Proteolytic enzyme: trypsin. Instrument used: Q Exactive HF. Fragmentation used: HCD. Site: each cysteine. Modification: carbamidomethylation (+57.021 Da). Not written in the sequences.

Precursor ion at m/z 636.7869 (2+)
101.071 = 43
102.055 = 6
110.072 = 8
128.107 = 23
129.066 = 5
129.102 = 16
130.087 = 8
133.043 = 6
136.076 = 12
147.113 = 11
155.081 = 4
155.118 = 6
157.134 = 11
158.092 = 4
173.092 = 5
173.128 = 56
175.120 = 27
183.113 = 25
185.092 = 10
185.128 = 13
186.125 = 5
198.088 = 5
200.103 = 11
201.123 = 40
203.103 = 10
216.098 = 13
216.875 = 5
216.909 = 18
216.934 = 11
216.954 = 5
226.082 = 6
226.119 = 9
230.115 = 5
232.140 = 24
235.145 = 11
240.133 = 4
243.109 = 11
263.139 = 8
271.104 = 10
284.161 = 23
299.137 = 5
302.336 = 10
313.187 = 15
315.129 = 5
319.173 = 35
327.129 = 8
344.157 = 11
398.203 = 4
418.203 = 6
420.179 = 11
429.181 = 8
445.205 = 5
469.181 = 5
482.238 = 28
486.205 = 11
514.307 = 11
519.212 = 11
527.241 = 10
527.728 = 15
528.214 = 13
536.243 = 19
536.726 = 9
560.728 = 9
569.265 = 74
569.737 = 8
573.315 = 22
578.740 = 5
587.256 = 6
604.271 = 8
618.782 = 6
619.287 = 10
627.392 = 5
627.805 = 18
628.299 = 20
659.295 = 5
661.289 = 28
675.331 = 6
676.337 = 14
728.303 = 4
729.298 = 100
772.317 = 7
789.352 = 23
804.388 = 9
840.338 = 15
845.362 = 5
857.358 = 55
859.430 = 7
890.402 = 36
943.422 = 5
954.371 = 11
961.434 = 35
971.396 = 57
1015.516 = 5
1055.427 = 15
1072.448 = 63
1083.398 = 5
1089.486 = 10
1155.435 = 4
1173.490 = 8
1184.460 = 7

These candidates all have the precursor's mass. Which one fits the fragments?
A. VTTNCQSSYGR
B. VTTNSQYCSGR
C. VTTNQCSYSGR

The answer is C. A count of matched b and y ions gives 13 for A, 12 for B and 15 for C.

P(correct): 99%
Fragment ions: y6 (729.298) | y5 (569.265) | y9 (1072.448) | y8 (971.396) | a2 (173.128) | y7 (857.358) | imm Q (101.071) | b2 (201.123) | y3 (319.173) | y4 (482.238) | y1 (175.120) | b2-H2O (183.113) | y2 (232.140) | b3-H2O (284.161) | y9-NH3 (1055.427) | y7-NH3 (840.338) | y9-H2O 2+ (527.728) | int. TN (216.098) | y9-NH3 2+ (528.214) | imm Y (136.076) | y8-NH3 (954.371) | int. NQ (243.109) | int. TNQ (344.157) | y8 2+ (486.205) | y7-H2O 2+ (420.179) | b5-NH3 (527.241) | int. TT-H2O (185.092) | int. TT (203.103) | y9 2+ (536.726) | y7 2+ (429.181) | y10 (1173.490) | imm C(cam) (133.043) | y10 2+ (587.256) | y10-NH3 2+ (578.740) | int. TN-H2O (198.088) | int. TTNQ (445.205) | y1-NH3 (158.092) | b4-H2O (398.203)
Probable second peptide in the scan: LAQATQGGENER [z=2] - b2 (185.128) | b3 (313.187) | y3 (418.203) | y5 (604.271) | y6 (661.289) | y7 (789.352) | y8 (890.402) | y9 (961.434) | y10 (1089.486)